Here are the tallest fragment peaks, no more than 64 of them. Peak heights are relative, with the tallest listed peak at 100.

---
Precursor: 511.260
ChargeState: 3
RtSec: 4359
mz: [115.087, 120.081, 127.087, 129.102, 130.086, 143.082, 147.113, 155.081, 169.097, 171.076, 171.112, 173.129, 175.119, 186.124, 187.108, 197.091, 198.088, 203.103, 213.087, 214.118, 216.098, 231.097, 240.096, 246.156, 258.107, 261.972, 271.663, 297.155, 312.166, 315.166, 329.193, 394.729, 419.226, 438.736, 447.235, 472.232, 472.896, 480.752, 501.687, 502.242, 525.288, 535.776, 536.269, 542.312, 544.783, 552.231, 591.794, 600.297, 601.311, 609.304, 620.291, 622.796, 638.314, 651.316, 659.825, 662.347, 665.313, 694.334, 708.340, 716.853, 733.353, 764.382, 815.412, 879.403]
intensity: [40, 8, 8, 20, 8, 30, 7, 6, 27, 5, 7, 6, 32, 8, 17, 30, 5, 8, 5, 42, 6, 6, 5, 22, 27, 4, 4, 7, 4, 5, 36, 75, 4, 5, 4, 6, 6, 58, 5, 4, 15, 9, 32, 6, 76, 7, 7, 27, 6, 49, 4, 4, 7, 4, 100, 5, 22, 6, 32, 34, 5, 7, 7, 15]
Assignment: VNTEQGDFVGRPGR (0.99)
PTMs: none | Formula: C64H102N22O22 | Theoretical neutral mass: 1530.7539 Da | Intensity explained: 70% | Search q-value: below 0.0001 | Order taken from the database: G6-D7, F8-V9, G10-R11, P12-G13
Explained peaks:
175.119 y1
329.193 y3
542.312 y5
271.663 y5++
394.729 y7++
480.752 y9++
544.783 y10++
609.304 y11++
659.825 y12++
716.853 y13++
214.118 b2
315.166 b3
312.166 y3-NH3
525.288 y5-NH3
535.776 y10-H2O++
536.269 y10-NH3++
600.297 y11-H2O++
651.316 y12-NH3++
708.340 y13-NH3++
197.091 b2-NH3
297.155 b3-H2O
186.124 a2
127.087 int PG-CO
155.081 int PG
198.088 int NT-H2O
203.103 int TE-CO
213.087 int TE-H2O
216.098 int NT
231.097 int TE
240.096 int EQ-H2O
258.107 int EQ
120.081 imm. F

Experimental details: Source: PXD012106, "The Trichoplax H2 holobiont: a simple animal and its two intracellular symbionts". The sample derives from Trichoplax sp. H2. Sample details: material: whole animals. The peptides come from proteins digested with trypsin. Acquired on Q Exactive with HCD.